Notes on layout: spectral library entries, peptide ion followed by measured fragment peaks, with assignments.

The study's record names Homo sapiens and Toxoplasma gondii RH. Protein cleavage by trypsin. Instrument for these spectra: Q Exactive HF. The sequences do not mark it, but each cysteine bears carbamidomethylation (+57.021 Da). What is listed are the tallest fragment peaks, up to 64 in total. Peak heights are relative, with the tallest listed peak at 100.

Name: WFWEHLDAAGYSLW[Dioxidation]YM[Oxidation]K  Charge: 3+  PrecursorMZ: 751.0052
110.072;6.8 imm(H)
120.081;18.5 imm(F)
129.103;8.9 y1-H2O
136.076;26.6 imm(Y)
147.113;5.8 y1
159.092;19.5 imm(W)
173.129;7.0
175.120;8.5
183.150;7.4
201.124;6.8
242.150;5.6
258.143;6.4
267.109;5.7
289.134;15.9
292.129;6.1 AGY internal
294.148;10.5 y2
306.160;12.1 a2
315.204;7.0
332.162;8.4
382.136;15.6
393.213;12.4 y3-CH4SO
419.192;15.4 SLW[Dioxidation] internal
453.187;7.1 WEH internal
457.214;16.5 y3
477.210;9.7
486.212;8.6
495.215;7.1
505.263;6.6
508.250;7.0
520.219;7.5
520.739;7.7
565.274;16.1
594.257;21.5
608.268;14.8
611.285;16.1 y4-CH4SO
658.280;20.8
675.279;12.8 y4
681.299;17.4
684.342;24.0
702.309;13.5
718.352;43.1
724.367;36.1 y5-CH4SO
729.340;28.9
731.366;21.3
735.392;13.1
736.873;13.0
741.452;21.5
768.337;15.9 b5-H2O
788.355;39.3 y5
793.404;17.1
811.401;97.4 y6-CH4SO
821.415;19.2
828.370;22.5
865.388;61.3
875.405;78.7 y6
882.403;30.1
899.417;38.3 b6
974.477;30.3
986.467;73.2
997.453;37.2
1014.460;57.4 b7
1031.507;100.0
1085.504;31.5 b8
1213.542;94.8 b10
Certainty: 0.90